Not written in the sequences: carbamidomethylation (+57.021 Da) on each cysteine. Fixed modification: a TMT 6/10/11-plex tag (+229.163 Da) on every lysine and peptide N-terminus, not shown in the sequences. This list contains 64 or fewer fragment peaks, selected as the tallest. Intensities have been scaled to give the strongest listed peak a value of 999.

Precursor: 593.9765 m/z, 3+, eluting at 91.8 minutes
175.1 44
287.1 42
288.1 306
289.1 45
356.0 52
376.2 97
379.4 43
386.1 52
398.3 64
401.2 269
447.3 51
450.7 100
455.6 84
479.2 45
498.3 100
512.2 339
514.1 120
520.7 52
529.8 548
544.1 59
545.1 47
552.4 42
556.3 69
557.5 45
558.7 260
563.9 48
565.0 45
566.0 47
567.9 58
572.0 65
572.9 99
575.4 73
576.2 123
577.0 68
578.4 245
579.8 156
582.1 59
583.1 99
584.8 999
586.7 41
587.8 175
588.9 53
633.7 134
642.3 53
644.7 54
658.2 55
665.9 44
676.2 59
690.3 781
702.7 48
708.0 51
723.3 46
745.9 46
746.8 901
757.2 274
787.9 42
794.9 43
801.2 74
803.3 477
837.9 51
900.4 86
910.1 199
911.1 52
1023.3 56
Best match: FCEEDIDQILLR
Est. probability: 0.90
Modifications: only the fixed ones | Molecular formula: C75[13C]4H127N18[15N]O25S | Calculated mass: 1778.9076 Da | Precursor mass error: +0.1 ppm | Backbone bonds with an ion: 7 of 11 | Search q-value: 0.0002 | Precursor neutral mass: 1778.908 Da | Order not fixed by the main ion series: F1-D5
Fragment matches: 746.8 (b10++), 690.3 (b9++), 803.3 (b11++), 512.2 (b6++), 288.1 (y2), 757.2 (y6), 401.2 (y3), 910.1 (b5), 587.8 (p-H2O+++), 633.7 (b8++), 514.1 (y4), 455.6 (b5++), 1023.3 (b6), 642.3 (y5), 911.1 (b5 iso1), 175.1 (y1)

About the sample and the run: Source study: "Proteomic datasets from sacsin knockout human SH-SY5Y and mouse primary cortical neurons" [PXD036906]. Organism(s): Mus musculus. The proteins underwent trypsin digestion. For these spectra the fragmentation method was CID. Fragment tolerance: 0.5 m/z.